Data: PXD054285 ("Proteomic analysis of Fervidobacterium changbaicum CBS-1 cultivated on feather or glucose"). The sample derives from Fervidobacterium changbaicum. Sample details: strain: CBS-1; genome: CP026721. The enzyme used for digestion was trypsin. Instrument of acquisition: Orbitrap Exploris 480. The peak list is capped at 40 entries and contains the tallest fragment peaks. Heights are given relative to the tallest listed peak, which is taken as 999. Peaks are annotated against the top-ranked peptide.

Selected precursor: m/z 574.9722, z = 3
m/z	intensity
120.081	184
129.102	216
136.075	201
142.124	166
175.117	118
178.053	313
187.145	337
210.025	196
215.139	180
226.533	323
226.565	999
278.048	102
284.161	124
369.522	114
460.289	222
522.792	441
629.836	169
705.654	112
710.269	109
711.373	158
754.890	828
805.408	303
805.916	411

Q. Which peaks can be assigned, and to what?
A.
mz,ion
175.117,y1+ +R
460.289,y4+ +LAT
522.792,y9++
629.836,y11++ +VD
711.373,y12++ +Y
754.890,y13++ +S
805.408,y14++ +T
215.139,b2+ +LT
284.161,b3-H2O+
187.145,a2+
136.075,immonium Y
805.916,y14++ isotope

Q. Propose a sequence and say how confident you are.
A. LTSYVDVRVDDLATR (99%)

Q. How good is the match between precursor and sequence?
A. We calculate m/z 574.9722, so the error is 0.0 ppm.

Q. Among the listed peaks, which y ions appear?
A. y1, y4, y9, y11, y12, y13 and y14.

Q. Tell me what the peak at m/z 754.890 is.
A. Peak m/z 754.890 -> y13++: the last 13 residues (SYVDVRVDDLATR), charge 2+.

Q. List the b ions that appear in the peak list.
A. b2.